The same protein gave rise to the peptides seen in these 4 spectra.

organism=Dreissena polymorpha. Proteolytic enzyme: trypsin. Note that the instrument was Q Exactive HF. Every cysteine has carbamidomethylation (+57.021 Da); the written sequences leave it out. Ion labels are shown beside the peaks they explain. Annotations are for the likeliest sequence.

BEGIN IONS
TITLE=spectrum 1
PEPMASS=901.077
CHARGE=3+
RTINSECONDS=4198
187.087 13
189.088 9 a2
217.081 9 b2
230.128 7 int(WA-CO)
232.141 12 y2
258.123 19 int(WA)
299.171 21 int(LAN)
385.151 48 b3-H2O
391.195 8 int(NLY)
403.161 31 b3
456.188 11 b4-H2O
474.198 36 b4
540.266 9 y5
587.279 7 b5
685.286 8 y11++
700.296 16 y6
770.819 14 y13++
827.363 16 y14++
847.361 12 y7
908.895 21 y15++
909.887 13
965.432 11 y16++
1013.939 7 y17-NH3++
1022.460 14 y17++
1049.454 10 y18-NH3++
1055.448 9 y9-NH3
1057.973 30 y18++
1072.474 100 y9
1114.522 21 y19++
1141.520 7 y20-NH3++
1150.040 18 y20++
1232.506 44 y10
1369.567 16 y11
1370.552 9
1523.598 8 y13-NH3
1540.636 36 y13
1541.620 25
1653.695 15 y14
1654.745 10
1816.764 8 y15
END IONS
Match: DTWALANLYIGNHCPQFCNGHGR
Certainty: 0.99
Competing matches: nothing close

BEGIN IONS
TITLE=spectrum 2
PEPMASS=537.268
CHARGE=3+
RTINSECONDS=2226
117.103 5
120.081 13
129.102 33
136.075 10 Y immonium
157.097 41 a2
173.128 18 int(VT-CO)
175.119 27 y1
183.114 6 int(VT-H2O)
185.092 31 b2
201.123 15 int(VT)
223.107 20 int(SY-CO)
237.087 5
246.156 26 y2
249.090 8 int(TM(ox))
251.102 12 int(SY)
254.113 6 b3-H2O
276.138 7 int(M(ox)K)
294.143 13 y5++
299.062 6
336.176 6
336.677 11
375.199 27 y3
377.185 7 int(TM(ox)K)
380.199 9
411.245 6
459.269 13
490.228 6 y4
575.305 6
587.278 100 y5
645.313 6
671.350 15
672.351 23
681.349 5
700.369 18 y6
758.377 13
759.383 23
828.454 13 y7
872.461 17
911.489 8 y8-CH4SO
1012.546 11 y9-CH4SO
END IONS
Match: SPSYVTM(ox)KLPDEAR
Certainty: 0.99
Competing matches: nothing close

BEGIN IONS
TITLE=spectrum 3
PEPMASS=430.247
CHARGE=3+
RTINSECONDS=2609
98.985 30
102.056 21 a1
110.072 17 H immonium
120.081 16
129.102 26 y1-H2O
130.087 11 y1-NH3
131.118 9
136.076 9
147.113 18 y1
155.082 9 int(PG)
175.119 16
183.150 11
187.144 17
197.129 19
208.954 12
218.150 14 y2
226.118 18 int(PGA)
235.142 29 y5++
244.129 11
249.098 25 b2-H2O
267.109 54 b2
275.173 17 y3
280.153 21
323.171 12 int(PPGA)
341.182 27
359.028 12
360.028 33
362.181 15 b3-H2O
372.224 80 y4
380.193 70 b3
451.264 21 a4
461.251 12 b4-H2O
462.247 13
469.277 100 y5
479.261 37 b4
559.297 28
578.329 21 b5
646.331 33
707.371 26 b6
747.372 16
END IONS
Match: EHIVVELPPGAK
Certainty: 0.99
Competing matches: nothing close

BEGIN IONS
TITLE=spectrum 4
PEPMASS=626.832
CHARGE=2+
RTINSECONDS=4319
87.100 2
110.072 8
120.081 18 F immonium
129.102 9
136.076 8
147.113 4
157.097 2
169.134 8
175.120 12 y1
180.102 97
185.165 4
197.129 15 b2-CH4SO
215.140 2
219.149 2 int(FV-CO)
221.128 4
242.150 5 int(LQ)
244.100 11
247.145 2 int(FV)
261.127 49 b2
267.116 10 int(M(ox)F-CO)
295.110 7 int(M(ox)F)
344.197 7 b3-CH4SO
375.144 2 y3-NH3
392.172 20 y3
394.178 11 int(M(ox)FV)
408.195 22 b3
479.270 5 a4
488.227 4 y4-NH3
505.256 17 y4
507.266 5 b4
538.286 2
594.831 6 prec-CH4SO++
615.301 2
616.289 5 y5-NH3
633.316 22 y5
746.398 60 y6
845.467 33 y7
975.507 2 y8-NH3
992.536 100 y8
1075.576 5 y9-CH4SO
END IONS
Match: IM(ox)FVLQIGCR
Certainty: 0.99
Competing matches: nothing close

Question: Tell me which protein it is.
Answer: Reelin (DPMN_131701, A0A9D4FR46).